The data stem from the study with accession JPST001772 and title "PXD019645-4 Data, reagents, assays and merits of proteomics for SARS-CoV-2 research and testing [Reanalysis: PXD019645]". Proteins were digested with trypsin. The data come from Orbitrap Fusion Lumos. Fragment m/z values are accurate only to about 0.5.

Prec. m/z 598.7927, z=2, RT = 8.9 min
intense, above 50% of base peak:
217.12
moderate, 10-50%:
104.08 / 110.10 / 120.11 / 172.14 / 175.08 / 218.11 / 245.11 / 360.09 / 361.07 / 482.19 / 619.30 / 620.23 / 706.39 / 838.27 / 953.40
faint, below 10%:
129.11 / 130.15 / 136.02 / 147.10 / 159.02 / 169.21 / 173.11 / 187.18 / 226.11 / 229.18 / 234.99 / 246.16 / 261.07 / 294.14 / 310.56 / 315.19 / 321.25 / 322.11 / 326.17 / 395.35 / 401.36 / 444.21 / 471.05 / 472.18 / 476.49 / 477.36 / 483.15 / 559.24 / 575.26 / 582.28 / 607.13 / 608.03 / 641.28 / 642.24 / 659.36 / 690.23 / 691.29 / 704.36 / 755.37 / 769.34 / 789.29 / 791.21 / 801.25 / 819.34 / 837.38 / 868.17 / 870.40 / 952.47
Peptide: MIDFAHSTFK, probability 99%
Modified residues: none | Matched intensity: 35% | Bonds covered: 7 of 9 | Order taken from the database: M1-I2, F4-A5
Peak annotations:
* 110.10 = H immonium
* 120.11 = F immonium
* 129.11 = y1-18
* 147.10 = y1
* 217.12 = a2
* 245.11 = b2
* 294.14 = y2
* 360.09 = b3
* 395.35 = y3
* 482.19 = y4
* 619.30 = y5
* 819.34 = y7-18
* 837.38 = y7
* 952.47 = y8